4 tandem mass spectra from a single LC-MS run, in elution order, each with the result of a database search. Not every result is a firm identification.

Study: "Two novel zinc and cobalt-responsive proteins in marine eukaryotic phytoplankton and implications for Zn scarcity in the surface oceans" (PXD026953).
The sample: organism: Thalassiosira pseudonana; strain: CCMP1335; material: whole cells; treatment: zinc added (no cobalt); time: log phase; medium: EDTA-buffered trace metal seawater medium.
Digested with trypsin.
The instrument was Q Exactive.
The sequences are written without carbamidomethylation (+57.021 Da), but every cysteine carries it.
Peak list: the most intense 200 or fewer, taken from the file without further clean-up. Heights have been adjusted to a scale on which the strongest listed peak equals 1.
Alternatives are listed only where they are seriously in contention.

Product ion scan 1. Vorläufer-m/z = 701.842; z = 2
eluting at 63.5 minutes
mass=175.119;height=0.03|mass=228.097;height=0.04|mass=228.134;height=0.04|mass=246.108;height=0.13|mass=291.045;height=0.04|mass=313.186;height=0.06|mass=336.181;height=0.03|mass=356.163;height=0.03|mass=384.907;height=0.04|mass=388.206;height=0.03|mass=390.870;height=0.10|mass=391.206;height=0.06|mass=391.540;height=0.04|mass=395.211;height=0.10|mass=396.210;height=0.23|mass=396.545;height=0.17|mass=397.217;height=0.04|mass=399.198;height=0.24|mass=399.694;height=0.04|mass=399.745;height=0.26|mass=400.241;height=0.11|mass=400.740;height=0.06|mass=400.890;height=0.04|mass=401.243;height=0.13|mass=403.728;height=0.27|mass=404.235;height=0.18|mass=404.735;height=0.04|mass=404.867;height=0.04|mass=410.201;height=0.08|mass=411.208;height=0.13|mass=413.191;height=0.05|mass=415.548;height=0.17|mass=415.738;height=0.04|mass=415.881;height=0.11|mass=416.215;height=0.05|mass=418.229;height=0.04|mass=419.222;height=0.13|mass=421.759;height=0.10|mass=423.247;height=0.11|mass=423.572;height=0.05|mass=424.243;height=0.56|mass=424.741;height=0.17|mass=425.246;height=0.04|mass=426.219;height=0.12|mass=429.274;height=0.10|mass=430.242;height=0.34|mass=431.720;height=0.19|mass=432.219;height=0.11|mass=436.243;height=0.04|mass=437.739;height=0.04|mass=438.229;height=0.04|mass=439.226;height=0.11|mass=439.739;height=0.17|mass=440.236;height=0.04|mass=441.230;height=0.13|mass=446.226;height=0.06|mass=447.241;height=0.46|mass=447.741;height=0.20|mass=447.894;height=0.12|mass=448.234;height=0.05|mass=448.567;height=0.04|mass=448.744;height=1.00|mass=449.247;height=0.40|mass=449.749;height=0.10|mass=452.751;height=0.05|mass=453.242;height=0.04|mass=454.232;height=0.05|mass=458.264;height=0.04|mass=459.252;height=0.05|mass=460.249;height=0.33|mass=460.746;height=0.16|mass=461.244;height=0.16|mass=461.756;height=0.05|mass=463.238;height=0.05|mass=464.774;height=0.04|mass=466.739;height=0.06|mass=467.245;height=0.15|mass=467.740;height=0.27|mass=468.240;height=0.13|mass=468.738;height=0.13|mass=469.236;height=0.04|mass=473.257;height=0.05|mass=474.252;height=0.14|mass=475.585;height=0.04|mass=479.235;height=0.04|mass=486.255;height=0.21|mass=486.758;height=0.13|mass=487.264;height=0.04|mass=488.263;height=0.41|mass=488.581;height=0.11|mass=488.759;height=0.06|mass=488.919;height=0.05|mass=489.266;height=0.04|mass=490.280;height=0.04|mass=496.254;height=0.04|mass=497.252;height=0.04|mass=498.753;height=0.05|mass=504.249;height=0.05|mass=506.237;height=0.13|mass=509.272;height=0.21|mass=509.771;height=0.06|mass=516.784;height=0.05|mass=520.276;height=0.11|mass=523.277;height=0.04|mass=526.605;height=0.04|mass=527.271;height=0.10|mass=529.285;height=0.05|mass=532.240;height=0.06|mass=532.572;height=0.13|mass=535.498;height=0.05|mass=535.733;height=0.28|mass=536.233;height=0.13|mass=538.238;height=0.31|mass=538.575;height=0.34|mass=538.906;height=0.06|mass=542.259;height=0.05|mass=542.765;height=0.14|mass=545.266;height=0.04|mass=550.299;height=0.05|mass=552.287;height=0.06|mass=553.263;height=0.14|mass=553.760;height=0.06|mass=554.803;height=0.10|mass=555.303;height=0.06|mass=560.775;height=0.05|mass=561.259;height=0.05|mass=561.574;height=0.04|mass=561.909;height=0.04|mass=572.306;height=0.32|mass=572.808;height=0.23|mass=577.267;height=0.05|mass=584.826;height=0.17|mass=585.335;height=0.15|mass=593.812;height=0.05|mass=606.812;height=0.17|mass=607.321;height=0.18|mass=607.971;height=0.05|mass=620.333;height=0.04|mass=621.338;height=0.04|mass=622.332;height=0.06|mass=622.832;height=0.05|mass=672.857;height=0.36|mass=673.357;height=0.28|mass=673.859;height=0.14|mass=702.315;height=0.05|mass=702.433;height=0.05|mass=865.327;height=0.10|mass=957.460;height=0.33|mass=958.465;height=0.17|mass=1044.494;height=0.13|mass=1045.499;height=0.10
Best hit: TGSISPSVEDPSAR
Match confidence: 90%
Not ruled out: none in contention
Matched intensity: 8%
Cleavages seen: 6 of 13
Peak labels:
ion	m/z
y1	175.119
y4	430.242
y5	545.266
y9	957.460
y9^2+	479.235
y10	1044.494
b3	246.108
b5	446.226
b3-H2O	228.097
a5	418.229
y9 M+1	958.465
y10 M+1	1045.499

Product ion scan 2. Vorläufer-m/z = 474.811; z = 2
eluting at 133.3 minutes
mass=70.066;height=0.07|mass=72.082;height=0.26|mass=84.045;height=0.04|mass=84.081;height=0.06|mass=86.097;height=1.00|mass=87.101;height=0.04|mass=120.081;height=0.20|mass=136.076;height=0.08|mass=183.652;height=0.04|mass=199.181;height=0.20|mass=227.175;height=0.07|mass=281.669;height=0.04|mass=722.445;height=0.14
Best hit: LLYTLVVK
Match confidence: 60%
Not ruled out: none in contention
Peak labels:
ion	m/z
y6	722.445
b2	227.175
a2	199.181
imm. V	72.082
imm. K-NH3	84.081
imm. L/I	86.097
imm. Y	136.076
imm. L/I M+1	87.101

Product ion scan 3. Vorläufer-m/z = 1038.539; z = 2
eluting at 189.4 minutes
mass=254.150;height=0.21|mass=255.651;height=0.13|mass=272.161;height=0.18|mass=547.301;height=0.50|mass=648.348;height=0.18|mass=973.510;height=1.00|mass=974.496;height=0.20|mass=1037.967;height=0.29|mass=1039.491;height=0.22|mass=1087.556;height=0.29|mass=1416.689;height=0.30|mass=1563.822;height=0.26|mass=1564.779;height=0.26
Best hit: LSAIQFTDLNPDLTPFQR
Match confidence: 90%
Not ruled out: none in contention
Matched intensity: 59%
Cleavages seen: 5 of 17
Peak labels:
ion	m/z
y4	547.301
y5	648.348
y8	973.510
y9	1087.556
b3	272.161
b3-H2O	254.150

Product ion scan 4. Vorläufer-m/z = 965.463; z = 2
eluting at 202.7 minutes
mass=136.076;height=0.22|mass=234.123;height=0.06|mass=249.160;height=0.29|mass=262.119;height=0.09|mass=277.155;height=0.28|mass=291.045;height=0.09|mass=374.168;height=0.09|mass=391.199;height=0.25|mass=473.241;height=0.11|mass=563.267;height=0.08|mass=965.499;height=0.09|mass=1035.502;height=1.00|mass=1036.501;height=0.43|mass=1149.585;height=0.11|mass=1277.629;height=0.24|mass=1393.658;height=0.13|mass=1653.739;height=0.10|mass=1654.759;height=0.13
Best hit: YLNFDELPEFVEASEK
Match confidence: 90%
Not ruled out: none in contention
Matched intensity: 86%
Cleavages seen: 6 of 15
Peak labels:
ion	m/z
y5	563.267
y9	1035.502
y11	1277.629
b2	277.155
b3	391.199
b14	1654.759
b3-NH3	374.168
a2	249.160
NF-CO internal	234.123
NF internal	262.119
PEFV internal	473.241
imm. Y	136.076
y9 M+1	1036.501